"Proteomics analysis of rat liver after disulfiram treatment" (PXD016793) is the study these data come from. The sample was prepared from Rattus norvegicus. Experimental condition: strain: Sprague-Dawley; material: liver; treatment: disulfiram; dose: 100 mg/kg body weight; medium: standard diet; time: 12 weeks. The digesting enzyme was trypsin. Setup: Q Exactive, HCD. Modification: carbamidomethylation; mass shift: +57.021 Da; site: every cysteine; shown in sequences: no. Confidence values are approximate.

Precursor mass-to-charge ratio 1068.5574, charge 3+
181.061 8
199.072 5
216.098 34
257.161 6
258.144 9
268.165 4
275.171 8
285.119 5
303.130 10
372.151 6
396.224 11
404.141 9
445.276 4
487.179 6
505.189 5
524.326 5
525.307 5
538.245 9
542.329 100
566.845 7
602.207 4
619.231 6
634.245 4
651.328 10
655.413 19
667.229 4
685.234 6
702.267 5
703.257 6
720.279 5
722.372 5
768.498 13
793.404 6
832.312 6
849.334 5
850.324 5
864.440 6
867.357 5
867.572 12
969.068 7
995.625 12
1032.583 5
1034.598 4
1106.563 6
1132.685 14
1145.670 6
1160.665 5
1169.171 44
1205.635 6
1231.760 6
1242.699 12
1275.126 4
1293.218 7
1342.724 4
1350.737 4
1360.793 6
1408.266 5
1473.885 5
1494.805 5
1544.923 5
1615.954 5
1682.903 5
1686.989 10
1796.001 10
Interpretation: SQSSNDTFPTAMHIAAALEVHQVLLPGLQK [99%]
Molecular formula: C141H227N39O44S; Cleavages seen: 22 of 29; From protein: Fumarate hydratase, mitochondrial (Fh, P14408); Location: 181-210; Protein's organism: Rattus norvegicus
Interpreted peaks: 199.072: b2-NH3, 216.098: b2, 257.161: y2-H2O, 258.144: y2-NH3, 268.165: int LPG, 275.171: y2, 285.119: b3-H2O, 303.130: b3, 372.151: b4-H2O, 396.224: int PGLQ, 404.141: int SSND, 445.276: y4, 487.179: b5-NH3, 525.307: y5-NH3, 538.245: int PTAMH, 542.329: y5, 566.845: y10^2, 602.207: b6-NH3, 619.231: b6, 651.328: int PTAMHI, 655.413: y6, 702.267: b7-H2O, 703.257: b7-NH3, 720.279: b7, 768.498: y7, 849.334: b8-H2O, 850.324: b8-NH3, 867.357: b8, 867.572: y8, 969.068: y18^2, 995.625: y9, 1034.598: y19^2, 1132.685: y10, 1169.171: y22^2, 1231.760: y11, 1242.699: y23^2, 1275.126: b24^2, 1293.218: y24^2, 1350.737: y25^2, 1360.793: y12, 1473.885: y13, 1544.923: y14, 1615.954: y15, 1686.989: y16